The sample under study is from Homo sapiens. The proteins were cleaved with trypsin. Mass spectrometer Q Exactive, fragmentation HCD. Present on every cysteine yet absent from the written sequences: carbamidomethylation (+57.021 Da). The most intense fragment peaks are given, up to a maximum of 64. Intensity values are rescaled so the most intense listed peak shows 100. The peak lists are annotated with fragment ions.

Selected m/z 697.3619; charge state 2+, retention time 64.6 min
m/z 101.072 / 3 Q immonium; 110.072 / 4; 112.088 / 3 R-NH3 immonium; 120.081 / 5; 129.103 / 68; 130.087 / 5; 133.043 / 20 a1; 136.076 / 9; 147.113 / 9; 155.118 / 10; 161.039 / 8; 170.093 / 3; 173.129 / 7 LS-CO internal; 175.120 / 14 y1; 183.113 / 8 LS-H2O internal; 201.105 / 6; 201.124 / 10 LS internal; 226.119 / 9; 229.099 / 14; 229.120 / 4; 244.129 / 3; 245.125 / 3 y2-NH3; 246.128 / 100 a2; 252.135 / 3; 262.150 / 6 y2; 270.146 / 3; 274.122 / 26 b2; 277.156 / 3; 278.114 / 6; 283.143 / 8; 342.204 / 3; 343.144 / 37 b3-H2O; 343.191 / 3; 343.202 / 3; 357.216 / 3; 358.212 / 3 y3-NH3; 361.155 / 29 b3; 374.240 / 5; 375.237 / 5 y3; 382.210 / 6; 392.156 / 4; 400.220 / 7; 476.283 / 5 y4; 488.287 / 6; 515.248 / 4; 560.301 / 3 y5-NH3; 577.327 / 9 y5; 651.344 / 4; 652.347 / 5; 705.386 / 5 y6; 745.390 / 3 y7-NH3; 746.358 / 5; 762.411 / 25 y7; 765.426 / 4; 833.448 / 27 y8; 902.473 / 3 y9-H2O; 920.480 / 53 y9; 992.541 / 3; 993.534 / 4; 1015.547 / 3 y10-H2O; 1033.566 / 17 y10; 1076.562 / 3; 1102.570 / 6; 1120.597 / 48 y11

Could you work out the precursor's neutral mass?
Using (m/z − 1.00728) × 2, the mass is 1392.709 Da.

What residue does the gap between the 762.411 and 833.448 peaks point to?
Gap of 71.037 observed, consistent with residue mass 71.037 for alanine (A).

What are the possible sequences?
CLSLSAGQTTLSR (confidence 99%)

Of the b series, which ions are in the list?
b2 and b3.

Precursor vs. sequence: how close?
m/z calculated: 697.3588. Resulting error: +4.4 ppm.